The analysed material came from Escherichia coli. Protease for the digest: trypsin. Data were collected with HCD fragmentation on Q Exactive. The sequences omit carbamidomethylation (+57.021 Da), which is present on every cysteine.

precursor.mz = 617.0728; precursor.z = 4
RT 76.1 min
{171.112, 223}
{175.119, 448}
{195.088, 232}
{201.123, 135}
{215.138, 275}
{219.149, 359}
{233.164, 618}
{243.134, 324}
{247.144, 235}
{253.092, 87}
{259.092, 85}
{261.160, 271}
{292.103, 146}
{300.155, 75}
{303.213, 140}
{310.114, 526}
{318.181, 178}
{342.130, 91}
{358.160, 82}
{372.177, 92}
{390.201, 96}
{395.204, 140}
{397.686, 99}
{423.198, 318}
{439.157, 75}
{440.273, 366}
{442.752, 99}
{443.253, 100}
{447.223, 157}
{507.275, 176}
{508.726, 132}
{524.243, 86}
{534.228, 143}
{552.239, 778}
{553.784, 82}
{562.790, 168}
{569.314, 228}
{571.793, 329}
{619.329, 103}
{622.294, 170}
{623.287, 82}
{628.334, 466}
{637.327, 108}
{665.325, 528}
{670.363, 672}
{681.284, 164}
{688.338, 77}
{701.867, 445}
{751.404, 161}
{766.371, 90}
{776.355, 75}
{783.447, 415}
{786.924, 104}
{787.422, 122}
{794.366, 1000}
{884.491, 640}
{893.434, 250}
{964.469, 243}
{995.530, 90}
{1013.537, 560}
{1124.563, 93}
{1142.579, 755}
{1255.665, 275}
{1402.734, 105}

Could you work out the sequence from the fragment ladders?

The 4+ precursor ion, m/z 617.0728, has neutral mass 2464.262 Da.

From the C-terminus, the y series, with water plus one proton (19.018) as its origin:
y1 175.119: +156.101 = R
y2 303.213: +128.094 = K
y3 440.273: +137.060 = H
y4 569.314: +129.041 = E
y5 670.363: +101.049 = T
y6 783.447: +113.084 = L/I
y7 884.491: +101.044 = T
y8 1013.537: +129.046 = E
y9 1142.579: +129.042 = E
y10 1255.665: +113.086 = L/I
y11 1402.734: +147.069 = F
Last y -> MH+ (whole peptide): 1062.54 = a gap, not read here

b series, reading in from the N-terminus, initial value a proton (1.007):
b2 195.088: +194.081 = a gap that could be G + H
b3 310.114: +115.026 = D
b4 423.198: +113.084 = L/I
b5 552.239: +129.041 = E
b6 665.325: +113.086 = L/I
b7 794.366: +129.041 = E
b8 893.434: +99.068 = V
b9 964.469: +71.035 = A

Joining the ladders at b 964.469 and y 1402.734: 99.07 = V

Combined: [194.081 Da]DLELEVAVFLEETLTEHKR. These steps give only the mass of each gap. L is written for L/I.

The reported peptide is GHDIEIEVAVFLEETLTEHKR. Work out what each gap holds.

GH weighs 194.080, for the gap of 194.081.
Peptide mass: 2464.260 Da (calculated).

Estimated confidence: 0.99
Fragment ions:
mz,ion
794.366,b7
552.239,b5
1142.579,y9
670.363,y5
884.491,y7
233.164,FL-CO internal
1013.537,y8
665.325,b6
310.114,b3
628.334,y10^2
175.119,y1
701.867,y11^2
783.447,y6
440.273,y3
219.149,VF-CO internal
571.793,y9^2
243.134,IE internal
423.198,b4
215.138,TL internal
1255.665,y10
261.160,FL internal
893.434,b8
964.469,b9
247.144,VF internal
195.088,b2
569.314,y4
171.112,VA internal
318.181,AVF internal
507.275,y8^2
562.790,y9-H2O^2
751.404,y12^2
447.223,b8^2
292.103,b3-H2O
534.228,b5-H2O
395.204,a4
303.213,y2
787.422,y13^2 isotope
637.327,a6
1402.734,y11
786.924,y13^2
619.329,y10-H2O^2
443.253,y7^2 isotope
397.686,b7^2
442.752,y7^2
390.201,FLE internal
1124.563,y9-H2O
372.177,EIE internal
995.530,y8-H2O
766.371,a7
253.092,HD internal
524.243,a5
259.092,EE internal
358.160,DIE internal
300.155,EVA internal
776.355,b7-H2O